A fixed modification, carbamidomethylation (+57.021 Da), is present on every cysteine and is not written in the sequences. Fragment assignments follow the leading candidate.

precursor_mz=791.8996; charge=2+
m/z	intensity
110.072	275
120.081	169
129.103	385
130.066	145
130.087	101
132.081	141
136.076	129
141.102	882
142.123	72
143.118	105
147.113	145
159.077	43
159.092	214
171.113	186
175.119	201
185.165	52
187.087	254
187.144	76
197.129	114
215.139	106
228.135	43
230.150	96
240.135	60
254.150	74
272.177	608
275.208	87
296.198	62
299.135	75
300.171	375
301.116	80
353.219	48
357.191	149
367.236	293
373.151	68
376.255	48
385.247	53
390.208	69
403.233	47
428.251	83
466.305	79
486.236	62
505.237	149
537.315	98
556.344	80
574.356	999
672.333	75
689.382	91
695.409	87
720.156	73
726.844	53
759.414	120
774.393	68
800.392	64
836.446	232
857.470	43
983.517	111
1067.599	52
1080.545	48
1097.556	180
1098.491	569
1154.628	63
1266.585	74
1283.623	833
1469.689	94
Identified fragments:
y1 +K	147.113
y2 +K	275.208
y3 +T	376.255
y5 +PT	574.356
y6 +D	689.382
y7 +F	836.446
y8 +F	983.517
y9 +N	1097.556
y11 +GE	1283.623
y12 +W	1469.689
b2 +LW	300.171
b3 +G	357.191
b4 +E	486.236
y1-H2O	129.103
y1-NH3	130.087
y5-H2O	556.344
y9-NH3	1080.545
y11-NH3	1266.585
y12-NH3 2+	726.844
a2	272.177
internal TK	230.150
internal GEN	301.116
internal WGE	373.151
internal PTTK	428.251
immonium F	120.081
immonium W	159.092
Proposed sequence: LWGENFFDPTTKK - 99%
Modified residues: none; Molecular formula: C75H107N17O21; Theoretical neutral mass: 1581.7827 Da; Error: +1.2 ppm; Share of listed intensity explained: 52%; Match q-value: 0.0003; Measured neutral mass: 1581.785 Da; Stretches of unproven order: P9-T10

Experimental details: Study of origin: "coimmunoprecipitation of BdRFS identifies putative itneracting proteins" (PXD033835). organism=Brachypodium distachyon. Recorded for this sample: material: leaf; health: healthy; extract: co-immunoprecipitation eluate, in-gel trypsin digest. Cleaved with trypsin. Note that the instrument was Q Exactive HF. Multiply charged fragments may be listed at their singly charged m/z, since the data were charge-deconvoluted.